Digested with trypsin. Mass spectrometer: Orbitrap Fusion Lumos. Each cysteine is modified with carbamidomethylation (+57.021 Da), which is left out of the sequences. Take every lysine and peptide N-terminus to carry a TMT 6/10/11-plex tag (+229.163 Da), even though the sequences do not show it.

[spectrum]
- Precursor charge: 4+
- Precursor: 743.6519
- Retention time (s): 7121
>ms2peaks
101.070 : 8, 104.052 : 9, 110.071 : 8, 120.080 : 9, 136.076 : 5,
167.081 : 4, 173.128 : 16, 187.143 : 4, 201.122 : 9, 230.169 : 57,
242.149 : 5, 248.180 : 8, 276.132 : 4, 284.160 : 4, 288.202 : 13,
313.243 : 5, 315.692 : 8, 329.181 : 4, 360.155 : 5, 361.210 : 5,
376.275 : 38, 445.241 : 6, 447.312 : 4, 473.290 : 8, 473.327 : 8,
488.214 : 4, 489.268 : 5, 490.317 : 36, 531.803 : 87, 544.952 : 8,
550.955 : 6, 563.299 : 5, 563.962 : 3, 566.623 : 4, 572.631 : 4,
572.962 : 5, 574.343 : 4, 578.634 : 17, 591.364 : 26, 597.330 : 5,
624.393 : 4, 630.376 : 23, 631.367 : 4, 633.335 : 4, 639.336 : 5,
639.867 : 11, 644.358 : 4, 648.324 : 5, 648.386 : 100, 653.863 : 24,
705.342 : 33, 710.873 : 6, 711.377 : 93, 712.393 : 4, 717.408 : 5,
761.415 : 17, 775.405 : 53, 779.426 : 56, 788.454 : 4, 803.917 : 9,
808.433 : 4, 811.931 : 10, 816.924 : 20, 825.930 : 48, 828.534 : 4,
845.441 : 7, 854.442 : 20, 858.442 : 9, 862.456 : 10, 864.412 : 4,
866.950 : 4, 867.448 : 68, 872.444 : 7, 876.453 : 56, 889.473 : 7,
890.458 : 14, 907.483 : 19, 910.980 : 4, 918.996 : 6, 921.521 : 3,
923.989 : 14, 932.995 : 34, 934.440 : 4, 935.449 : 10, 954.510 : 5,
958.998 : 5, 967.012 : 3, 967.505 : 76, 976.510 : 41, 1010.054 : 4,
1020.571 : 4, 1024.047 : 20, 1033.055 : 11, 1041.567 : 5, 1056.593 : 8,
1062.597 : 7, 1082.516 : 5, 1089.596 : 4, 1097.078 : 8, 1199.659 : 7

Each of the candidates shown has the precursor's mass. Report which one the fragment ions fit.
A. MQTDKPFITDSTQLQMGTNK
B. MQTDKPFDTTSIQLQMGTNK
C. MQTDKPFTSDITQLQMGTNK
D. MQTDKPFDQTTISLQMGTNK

D (MQTDKPFDQTTISLQMGTNK). The matched b and y ions number 16 for A, 18 for B, 16 for C and 21 for D.

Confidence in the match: almost certain, 99%
Matched peaks:
376.28  y1
490.32  y2
591.36  y3
648.39  y4
779.43  y5
907.48  y6
1020.57  y7
361.21  b1
489.27  b2
705.34  b4
1062.60  b5
531.80  b5 2+
653.86  b7 2+
711.38  b8 2+
775.41  b9 2+
825.93  b10 2+
876.45  b11 2+
933.00  b12 2+
976.51  b13 2+
1033.06  b14 2+
1097.08  b15 2+
473.29  y2-NH3
574.34  y3-NH3
630.38  y4-H2O
315.69  y4-H2O 2+
761.42  y5-H2O
889.47  y6-H2O
890.46  y6-NH3
445.24  y6-H2O 2+
1089.60  y8-H2O
816.92  b10-H2O 2+
867.45  b11-H2O 2+
923.99  b12-H2O 2+
967.51  b13-H2O 2+
1024.05  b14-H2O 2+
173.13  int(IS-CO)
201.12  int(IS)
242.15  int(LQ)
329.18  int(SLQ)
360.16  int(PFD)
488.21  int(PFDQ)
717.41  int(DKPF)
101.07  immonium Q
104.05  immonium M
120.08  immonium F
230.17  tag ion